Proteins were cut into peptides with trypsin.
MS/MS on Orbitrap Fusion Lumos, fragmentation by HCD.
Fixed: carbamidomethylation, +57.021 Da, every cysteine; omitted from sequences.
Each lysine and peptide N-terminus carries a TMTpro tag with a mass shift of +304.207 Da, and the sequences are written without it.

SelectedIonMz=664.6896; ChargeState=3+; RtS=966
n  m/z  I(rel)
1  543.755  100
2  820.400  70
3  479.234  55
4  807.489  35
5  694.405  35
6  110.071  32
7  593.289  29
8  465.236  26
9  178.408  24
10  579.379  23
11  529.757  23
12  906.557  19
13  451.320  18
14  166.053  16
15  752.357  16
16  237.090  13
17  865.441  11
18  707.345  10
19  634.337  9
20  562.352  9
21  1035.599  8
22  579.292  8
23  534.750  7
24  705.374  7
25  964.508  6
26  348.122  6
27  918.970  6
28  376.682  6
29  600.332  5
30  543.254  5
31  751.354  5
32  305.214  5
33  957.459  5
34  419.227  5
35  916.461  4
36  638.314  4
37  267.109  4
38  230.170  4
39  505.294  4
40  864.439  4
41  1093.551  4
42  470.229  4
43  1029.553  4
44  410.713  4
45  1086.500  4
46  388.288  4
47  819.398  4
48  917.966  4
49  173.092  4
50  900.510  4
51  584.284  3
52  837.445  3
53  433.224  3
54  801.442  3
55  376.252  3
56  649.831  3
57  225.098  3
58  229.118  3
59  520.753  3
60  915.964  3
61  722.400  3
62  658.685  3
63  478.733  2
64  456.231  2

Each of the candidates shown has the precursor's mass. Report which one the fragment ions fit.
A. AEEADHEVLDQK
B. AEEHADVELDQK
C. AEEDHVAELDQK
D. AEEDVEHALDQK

Result: A, AEEADHEVLDQK. Count of matched b and y ions: 18 for A, 13 for B, 10 for C and 10 for D.

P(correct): 0.99
Identified fragments:
110.07,imm H
229.12,internal-EV
267.11,internal-HE
305.21,intact tag
376.25,b1
451.32,y1
470.23,b6-18^2+
479.23,b6^2+
505.29,b2
534.75,b7-18^2+
543.76,b7^2+
562.35,y2-17
579.38,y2
584.28,b8-18^2+
593.29,b8^2+
634.34,b3
649.83,b9^2+
658.69,precursor-18^3+
694.41,y3
705.37,b4
707.35,b10^2+
807.49,y4
820.40,b5
906.56,y5
957.46,b6
1035.60,y6
1086.50,b7